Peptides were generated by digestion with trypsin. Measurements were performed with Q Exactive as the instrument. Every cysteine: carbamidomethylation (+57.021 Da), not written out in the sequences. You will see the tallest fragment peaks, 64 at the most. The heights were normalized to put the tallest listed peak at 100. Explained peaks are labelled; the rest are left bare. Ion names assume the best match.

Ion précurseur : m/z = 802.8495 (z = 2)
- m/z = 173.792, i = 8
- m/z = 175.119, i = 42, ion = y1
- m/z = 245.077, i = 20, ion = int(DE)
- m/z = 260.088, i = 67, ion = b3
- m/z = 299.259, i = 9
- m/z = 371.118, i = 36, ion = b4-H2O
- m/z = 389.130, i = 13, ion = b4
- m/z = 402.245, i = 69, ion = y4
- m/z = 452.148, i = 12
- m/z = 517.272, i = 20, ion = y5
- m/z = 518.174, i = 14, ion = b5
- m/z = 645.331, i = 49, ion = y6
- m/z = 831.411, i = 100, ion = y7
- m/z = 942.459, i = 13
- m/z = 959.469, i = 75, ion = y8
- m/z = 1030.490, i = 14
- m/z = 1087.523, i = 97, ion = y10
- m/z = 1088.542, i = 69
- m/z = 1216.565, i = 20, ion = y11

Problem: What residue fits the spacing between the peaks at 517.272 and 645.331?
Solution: The spacing of 128.059 matches glutamine (Q), whose residue mass is 128.059.

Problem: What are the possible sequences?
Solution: {"SGDEEGAQWQDGAVR": 0.99}

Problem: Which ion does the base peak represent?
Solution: m/z 831.411 is assigned as y7, that is, the last 7 residues (WQDGAVR), charge 1+.

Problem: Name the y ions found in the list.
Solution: y1, y4, y5, y6, y7, y8, y10 and y11.

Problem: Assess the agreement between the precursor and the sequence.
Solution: Against the calculated m/z of 802.8504, the error is -1.1 ppm.

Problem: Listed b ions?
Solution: b3, b4 and b5.